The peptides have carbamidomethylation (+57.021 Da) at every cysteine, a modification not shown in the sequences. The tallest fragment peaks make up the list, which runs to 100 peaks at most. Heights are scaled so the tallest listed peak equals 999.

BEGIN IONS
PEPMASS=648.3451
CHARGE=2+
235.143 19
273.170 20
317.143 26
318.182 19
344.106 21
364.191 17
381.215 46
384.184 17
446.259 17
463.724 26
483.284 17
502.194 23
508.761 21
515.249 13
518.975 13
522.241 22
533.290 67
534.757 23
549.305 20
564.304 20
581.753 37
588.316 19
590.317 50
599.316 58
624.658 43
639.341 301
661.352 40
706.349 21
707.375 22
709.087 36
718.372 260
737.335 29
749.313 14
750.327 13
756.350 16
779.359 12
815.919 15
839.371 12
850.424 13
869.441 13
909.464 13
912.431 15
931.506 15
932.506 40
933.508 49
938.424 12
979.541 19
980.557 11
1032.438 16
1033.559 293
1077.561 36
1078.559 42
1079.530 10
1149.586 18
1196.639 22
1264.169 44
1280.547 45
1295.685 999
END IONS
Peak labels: 446.259 y4, 533.290 y5 +S, 590.317 y6 +G, 661.352 y7 +A, 718.372 y8 +G, 932.506 y9 +K[+86.0368], 1033.559 y10 +T, 1196.639 y11 +Y, 364.191 b3 +VYT, 850.424 b8, 1149.586 b11 +GEL, 508.761 y10-NH3 2+, 235.143 a2, 639.341 p-H2O 2+, 1295.685 p
Candidate: VYTK[+86.0368]GAGSGELK
How sure: 0.90
Modifications: hydroxyisobutyrylation on K4 | Formula: C57H94N14O20 | Calculated mass: 1294.6769 Da | Precursor mass error: -1.0 ppm | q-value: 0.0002 | Taxon: Mus musculus | Neutral mass: 1294.676 Da

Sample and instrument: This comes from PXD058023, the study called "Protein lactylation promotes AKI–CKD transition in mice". The specimen is from Mus musculus. Conditions of this sample: material: kidney. Digest: trypsin. Instrument for these spectra: timsTOF Pro. Processing: isotope clusters collapsed and converted to charge 1; other peaks left as measured.